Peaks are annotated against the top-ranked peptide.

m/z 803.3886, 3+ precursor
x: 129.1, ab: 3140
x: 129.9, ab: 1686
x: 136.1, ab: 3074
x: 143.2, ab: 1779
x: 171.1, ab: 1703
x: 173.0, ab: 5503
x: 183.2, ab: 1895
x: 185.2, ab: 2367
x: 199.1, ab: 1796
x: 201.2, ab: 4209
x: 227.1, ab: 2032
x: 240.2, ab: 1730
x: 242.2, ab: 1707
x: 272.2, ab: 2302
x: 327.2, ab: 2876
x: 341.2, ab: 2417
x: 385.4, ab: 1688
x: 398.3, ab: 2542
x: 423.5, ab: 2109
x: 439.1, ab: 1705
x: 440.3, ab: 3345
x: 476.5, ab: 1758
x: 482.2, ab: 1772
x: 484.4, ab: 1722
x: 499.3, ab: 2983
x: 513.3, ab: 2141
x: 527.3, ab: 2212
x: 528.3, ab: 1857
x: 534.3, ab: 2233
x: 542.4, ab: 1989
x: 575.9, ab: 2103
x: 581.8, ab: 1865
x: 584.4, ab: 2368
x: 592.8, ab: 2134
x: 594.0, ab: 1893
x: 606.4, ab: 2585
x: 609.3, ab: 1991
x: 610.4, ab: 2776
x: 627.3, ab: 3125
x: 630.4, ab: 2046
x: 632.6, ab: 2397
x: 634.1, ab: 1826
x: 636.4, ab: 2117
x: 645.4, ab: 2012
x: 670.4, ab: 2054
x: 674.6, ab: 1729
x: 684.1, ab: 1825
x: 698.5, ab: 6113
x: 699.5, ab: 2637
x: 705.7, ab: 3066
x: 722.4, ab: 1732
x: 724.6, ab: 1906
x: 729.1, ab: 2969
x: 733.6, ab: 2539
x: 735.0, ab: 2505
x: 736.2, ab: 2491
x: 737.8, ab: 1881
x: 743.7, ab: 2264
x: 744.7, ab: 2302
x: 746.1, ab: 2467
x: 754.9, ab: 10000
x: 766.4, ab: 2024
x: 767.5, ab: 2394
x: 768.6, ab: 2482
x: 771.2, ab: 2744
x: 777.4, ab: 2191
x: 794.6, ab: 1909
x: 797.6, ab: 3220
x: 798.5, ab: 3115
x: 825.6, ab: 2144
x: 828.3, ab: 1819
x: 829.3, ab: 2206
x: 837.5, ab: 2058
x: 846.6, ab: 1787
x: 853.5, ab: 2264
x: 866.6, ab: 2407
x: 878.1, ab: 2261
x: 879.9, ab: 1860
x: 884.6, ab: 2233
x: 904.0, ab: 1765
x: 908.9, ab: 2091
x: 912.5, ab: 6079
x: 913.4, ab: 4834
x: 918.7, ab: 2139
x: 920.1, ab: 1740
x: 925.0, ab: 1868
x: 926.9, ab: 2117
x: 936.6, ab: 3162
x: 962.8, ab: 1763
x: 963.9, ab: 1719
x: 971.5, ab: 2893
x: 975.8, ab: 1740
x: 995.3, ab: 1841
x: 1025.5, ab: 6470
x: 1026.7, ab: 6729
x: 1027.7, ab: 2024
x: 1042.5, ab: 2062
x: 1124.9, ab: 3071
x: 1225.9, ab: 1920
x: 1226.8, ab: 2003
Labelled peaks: 341.2 y3; 398.3 y4; 499.3 y5; 627.3 y6; 698.5 y7; 912.5 y9; 1025.5 y10; 1124.9 y11; 705.7 y14²⁺; 201.2 b2; 129.1 y1-H2O; 609.3 y6-H2O; 610.4 y6-NH3; 183.2 b2-H2O; 240.2 b3-H2O; 327.2 b4-H2O; 440.3 b5-H2O; 527.3 b6-H3PO4; 771.2 precursor-H3PO4³⁺; 699.5 y7 isotope
Possible identities: {"SLGSLS[+79.9663]QGSTNATVLDVAQTGGHK": 0.55, "SLGSLSQGS[+79.9663]TNATVLDVAQTGGHK": 0.20, "SLGS[+79.9663]LSQGSTNATVLDVAQTGGHK": 0.10, "SLGSLSQGST[+79.9663]NATVLDVAQTGGHK": 0.05}
Too few site-determining ions to place the modification firmly.
Source protein: Rap guanine nucleotide exchange factor 2 (RAPGEF2, Q9Y4G8)
Species: Homo sapiens
Observed mass: 2407.144 Da

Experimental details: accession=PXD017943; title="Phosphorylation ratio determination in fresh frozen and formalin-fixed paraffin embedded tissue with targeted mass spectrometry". The sample material stems from Homo sapiens. Acquisition was done on Orbitrap Fusion Lumos. Fragment tolerance: 0.5 m/z.